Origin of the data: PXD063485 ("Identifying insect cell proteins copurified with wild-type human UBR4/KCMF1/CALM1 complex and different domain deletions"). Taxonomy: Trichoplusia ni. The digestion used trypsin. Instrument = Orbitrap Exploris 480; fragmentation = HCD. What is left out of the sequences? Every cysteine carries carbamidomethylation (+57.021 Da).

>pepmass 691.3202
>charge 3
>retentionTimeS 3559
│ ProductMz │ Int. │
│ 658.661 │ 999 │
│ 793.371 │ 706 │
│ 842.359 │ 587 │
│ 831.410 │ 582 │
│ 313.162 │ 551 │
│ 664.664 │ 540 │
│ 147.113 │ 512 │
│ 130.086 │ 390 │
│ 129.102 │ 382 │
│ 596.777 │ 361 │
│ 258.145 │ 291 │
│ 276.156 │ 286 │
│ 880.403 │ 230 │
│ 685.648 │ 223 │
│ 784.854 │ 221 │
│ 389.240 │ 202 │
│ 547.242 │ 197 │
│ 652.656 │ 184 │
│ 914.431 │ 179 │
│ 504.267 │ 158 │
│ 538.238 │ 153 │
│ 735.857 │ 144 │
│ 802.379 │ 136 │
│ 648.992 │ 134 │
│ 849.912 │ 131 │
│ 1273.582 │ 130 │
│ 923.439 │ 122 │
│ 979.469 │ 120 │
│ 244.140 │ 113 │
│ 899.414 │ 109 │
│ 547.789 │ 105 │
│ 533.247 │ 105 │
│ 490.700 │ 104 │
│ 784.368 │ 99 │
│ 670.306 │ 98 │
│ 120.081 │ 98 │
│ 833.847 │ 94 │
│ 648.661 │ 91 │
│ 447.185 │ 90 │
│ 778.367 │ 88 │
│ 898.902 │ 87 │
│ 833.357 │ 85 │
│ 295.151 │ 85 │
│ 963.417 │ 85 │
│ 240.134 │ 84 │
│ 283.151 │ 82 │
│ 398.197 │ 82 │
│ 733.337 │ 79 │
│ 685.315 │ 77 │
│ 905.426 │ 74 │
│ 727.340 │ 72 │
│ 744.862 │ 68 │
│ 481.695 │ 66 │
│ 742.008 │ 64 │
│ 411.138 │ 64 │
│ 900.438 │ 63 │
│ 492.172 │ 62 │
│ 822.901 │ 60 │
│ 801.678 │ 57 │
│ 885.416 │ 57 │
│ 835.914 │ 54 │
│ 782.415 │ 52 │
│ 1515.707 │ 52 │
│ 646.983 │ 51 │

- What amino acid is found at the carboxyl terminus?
  K = lysine.

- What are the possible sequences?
  RSS(ph)PNRDSIVFNDDLEK
P(correct): 0.95

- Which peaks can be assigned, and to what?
  147.113 y_1, 276.156 y_2, 389.240 y_3, 504.267 y_4, 733.337 y_6, 880.403 y_7, 979.469 y_8, 831.410 y_14++, 244.140 b_2, 411.138 b_3, 447.185 b_7++, 490.700 b_8++, 547.242 b_9++, 596.777 b_10++, 670.306 b_11++, 842.359 b_14++, 898.902 b_15++, 963.417 b_16++, 129.102 y_1-H2O, 130.086 y_1-NH3, 258.145 y_2-H2O, 822.901 y_14-NH3++, 313.162 b_3-H3PO4, 398.197 b_7-H3PO4++, 481.695 b_8-H2O++, 538.238 b_9-H2O++, 547.789 b_10-H3PO4++, 735.857 b_13-H3PO4++, 793.371 b_14-H3PO4++, 833.357 b_14-H2O++, 833.847 b_14-NH3++, 849.912 b_15-H3PO4++, 914.431 b_16-H3PO4++, 658.661 precursor-H3PO4+++, 685.315 precursor-H2O+++, 685.648 precursor-NH3+++, 492.172 internal-FNDD, 120.081 imm(F)

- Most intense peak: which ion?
  Peak m/z 658.661 -> precursor-H3PO4+++: the whole peptide after loss of phosphoric acid.

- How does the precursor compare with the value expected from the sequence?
  Calculated m/z 691.3197 implies an error of +0.8 ppm.

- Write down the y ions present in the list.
  y1, y2, y3, y4, y6, y7, y8 and y14.